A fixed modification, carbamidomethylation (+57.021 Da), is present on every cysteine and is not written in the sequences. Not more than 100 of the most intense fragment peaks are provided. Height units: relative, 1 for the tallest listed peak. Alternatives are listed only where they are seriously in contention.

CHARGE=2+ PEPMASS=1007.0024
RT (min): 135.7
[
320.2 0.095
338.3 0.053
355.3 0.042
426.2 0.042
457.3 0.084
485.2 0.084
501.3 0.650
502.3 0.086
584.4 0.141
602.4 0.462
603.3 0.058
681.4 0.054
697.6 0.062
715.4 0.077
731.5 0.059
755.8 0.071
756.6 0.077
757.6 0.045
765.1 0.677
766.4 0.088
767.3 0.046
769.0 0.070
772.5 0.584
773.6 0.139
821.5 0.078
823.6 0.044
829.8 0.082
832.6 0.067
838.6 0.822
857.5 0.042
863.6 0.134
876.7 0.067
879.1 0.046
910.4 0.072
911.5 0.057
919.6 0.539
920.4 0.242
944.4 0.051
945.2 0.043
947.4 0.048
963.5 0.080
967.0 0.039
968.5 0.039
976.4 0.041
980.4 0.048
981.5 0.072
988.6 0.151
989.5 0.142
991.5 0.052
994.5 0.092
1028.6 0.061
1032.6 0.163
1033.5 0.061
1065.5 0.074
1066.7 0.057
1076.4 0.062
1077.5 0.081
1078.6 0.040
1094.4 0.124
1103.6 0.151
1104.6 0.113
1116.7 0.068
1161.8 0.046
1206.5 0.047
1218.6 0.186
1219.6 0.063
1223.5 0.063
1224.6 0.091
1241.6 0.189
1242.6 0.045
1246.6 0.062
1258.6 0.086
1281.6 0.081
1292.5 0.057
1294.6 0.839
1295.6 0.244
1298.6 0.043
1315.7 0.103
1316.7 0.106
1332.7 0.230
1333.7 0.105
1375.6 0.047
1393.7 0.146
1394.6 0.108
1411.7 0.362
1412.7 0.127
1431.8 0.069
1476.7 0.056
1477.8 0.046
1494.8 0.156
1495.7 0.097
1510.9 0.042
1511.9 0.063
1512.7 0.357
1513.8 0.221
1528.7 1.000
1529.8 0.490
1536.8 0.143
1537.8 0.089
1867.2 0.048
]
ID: SSYFPVNDALFGLTPEQK
Posterior probability: 99%
Molecular formula: C93H137N21O29; Calculated monoisotopic mass: 2011.9891 Da; Precursor error: +0.6 ppm; Intensity explained: 70%; Termini: one end was not made by the enzyme
Fragment assignments: 320.2 b3-H2O, 338.3 b3, 457.3 a4, 485.2 b4, 501.3 y4, 502.3 y4 M+1, 584.4 y5-H2O, 602.4 y5, 603.3 y5 M+1, 681.4 b6, 715.4 y6, 765.1 y14++, 772.5 y7, 773.6 y7 M+1, 838.6 y15++, 910.4 b8, 919.6 y8, 920.4 y8 M+1, 981.5 b9, 1032.6 y9, 1033.5 y9 M+1, 1076.4 b10-H2O, 1077.5 b10-NH3, 1078.6 b10-NH3 M+1, 1094.4 b10, 1103.6 y10, 1104.6 y10 M+1, 1218.6 y11, 1219.6 y11 M+1, 1223.5 b11-H2O, 1224.6 b11-NH3, 1241.6 b11, 1242.6 b11 M+1, 1281.6 b12-NH3, 1298.6 b12, 1315.7 y12-NH3, 1316.7 y12-NH3 M+1, 1332.7 y12, 1333.7 y12 M+1, 1393.7 b13-H2O, 1411.7 b13, 1412.7 b13 M+1, 1431.8 y13, 1494.8 b14-H2O, 1510.9 y14-H2O, 1512.7 b14, 1513.8 b14 M+1, 1528.7 y14, 1529.8 y14 M+1

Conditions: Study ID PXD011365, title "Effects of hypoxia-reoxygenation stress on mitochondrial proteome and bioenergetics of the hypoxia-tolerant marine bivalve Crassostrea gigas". The biological source of the sample is Magallana gigas. Sample conditions: material: gill mitochondria; extract: phosphoprotein-enriched mitochondrial proteins. Proteolysis: trypsin. Dissociation method: CID. Low-resolution MS/MS; allow 0.5 m/z on fragment masses.